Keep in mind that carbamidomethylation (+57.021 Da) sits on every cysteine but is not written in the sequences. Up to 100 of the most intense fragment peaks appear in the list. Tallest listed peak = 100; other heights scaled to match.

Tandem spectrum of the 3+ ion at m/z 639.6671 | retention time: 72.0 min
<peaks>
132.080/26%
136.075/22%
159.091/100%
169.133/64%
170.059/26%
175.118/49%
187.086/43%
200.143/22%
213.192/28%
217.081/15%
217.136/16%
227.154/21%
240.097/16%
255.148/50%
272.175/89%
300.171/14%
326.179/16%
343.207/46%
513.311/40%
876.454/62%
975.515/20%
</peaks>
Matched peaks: 175.118 [y1 +R], 343.207 [y3 +PA], 513.311 [y5 +GL], 876.454 [y8 +SFE], 975.515 [y9 +V], 300.171 [b2 +WI], 326.179 [y3-NH3], 272.175 [a2], 159.091 [imm W]
Proposed peptide: WIEQAGEKVSFEGLPAR, probability 0.90
PTMs: none | Formula: C87H133N23O26 | Theoretical neutral mass: 1915.9792 Da | Share of listed intensity explained: 56% | Neutral mass: 1915.979 Da

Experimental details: In terms of species, the sample is from Microbacterium sp. LEw-1055. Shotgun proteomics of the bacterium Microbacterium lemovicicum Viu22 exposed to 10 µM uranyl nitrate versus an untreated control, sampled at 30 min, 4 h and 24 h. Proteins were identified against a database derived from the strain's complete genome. The proteins were cleaved with trypsin. The peptides were measured on Q Exactive HF.